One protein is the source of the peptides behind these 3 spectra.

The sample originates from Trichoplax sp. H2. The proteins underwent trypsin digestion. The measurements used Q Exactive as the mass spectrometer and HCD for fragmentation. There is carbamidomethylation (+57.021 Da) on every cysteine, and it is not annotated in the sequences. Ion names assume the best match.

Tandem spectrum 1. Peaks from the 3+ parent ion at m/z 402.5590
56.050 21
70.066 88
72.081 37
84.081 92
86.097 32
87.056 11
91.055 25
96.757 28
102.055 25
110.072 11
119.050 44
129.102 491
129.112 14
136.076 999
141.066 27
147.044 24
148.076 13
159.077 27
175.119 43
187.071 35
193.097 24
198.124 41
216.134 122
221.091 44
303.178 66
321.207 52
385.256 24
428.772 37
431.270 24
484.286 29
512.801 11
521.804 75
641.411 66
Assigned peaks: 175.119 is y1, 303.178 is y3, 431.270 is y4, 641.411 is y6, 321.207 is y6(2+), 385.256 is y7(2+), 428.772 is y8(2+), 521.804 is y10(2+), 221.091 is b2, 484.286 is y9-H2O(2+), 512.801 is y10-H2O(2+), 193.097 is a2, 159.077 is internal GE-CO, 187.071 is internal GE, 198.124 is internal SK-H2O, 216.134 is internal SK, 70.066 is imm(P), 84.081 is imm(K-NH3), 86.097 is imm(L/I), 102.055 is imm(E), 129.112 is imm(R), 136.076 is imm(Y)
First choice: YGESKPLKGAR
Assignment confidence: near certain
Other candidates: -

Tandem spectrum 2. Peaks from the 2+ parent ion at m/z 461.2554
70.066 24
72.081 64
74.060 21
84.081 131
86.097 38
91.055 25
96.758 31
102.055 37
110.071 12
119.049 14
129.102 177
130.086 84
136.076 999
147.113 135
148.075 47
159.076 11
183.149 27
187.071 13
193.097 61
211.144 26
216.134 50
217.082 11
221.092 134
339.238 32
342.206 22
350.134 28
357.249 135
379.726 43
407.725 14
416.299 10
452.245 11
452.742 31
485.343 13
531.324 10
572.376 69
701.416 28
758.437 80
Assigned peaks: 147.113 is y1, 357.249 is y3, 485.343 is y4, 572.376 is y5, 701.416 is y6, 758.437 is y7, 379.726 is y7(2+), 221.092 is b2, 350.134 is b3, 129.102 is y1-H2O, 130.086 is y1-NH3, 339.238 is y3-H2O, 342.206 is y6-H2O(2+), 193.097 is a2, 452.245 is prec-H2O(2+), 452.742 is prec-NH3(2+), 159.076 is internal GE-CO, 183.149 is internal PL-CO, 187.071 is internal GE, 211.144 is internal PL, 216.134 is internal SK, 217.082 is internal ES, 70.066 is imm(P), 84.081 is imm(K-NH3), 86.097 is imm(L/I), 102.055 is imm(E), 136.076 is imm(Y)
First choice: YGESKPLK
Assignment confidence: near certain
Other candidates: -

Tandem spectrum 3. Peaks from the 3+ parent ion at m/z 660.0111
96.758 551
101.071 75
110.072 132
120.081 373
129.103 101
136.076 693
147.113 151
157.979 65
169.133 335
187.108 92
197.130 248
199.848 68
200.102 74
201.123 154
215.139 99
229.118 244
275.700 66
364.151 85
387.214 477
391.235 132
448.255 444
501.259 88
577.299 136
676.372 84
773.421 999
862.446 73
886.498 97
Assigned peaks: 147.113 is y1, 391.235 is y3, 448.255 is y4, 577.299 is y5, 676.372 is y6, 773.421 is y7, 387.214 is y7(2+), 886.498 is y8, 215.139 is b2, 129.103 is y1-H2O, 197.130 is b2-H2O, 200.102 is internal QA, 201.123 is internal LD-CO, 229.118 is internal LD, 364.151 is internal AEY, 101.071 is imm(Q), 120.081 is imm(F), 136.076 is imm(Y)
First choice: LTASQAEYLDIPVEGPFK
Assignment confidence: near certain
Other candidates: -

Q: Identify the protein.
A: Adenosylhomocysteinase (TRIADDRAFT_63278, B3RVD8, Trichoplax adhaerens).

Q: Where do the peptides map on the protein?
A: YGESKPLK (39-46), YGESKPLKGAR (39-49), LTASQAEYLDIPVEGPFK (410-427).

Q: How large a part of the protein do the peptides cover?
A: 29 of the 433 residues, or 7%.